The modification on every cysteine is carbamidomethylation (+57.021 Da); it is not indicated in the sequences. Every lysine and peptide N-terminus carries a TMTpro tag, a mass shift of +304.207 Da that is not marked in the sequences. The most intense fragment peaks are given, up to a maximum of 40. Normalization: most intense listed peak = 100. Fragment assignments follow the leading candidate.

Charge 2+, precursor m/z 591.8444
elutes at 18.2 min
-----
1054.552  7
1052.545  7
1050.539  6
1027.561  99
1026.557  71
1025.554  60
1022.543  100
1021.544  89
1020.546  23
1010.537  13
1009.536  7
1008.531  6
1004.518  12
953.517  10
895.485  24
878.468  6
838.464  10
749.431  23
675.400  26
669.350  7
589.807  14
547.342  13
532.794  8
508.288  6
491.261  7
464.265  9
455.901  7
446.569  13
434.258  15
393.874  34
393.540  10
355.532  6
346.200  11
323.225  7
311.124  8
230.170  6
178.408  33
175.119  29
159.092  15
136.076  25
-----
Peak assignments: 136.076 (immonium Y) | 175.119 (y_1+) | 434.258 (b_1+) | 491.261 (y_4-NH3+) | 508.288 (y_4+) | 547.342 (b_2+) | 675.400 (b_3+) | 749.431 (y_6+) | 838.464 (b_4+) | 895.485 (b_5+)
Sequence: EIQYGIR, probability 0.99
Mods: only the fixed ones; Elemental formula: C47[13C]7H88N12[15N]2O15; Theoretical neutral mass: 1181.6729 Da; Bond coverage: 6 of 6; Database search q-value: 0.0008; Residues the ladder does not order: none

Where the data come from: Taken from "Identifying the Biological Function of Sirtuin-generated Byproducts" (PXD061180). Sampled organism(s): Homo sapiens. Conditions of this sample: strain: HCT116; material: cell lysate; extract: soluble fraction after 48-58 °C heat gradient; multiplexed treatments: water control, O-acetyl-ADP-ribose, ADP-ribose, nicotinamide, NAD, AMP (1 mM each). Proteolytic enzyme: trypsin. Instrument and fragmentation method: Orbitrap Fusion Lumos, HCD.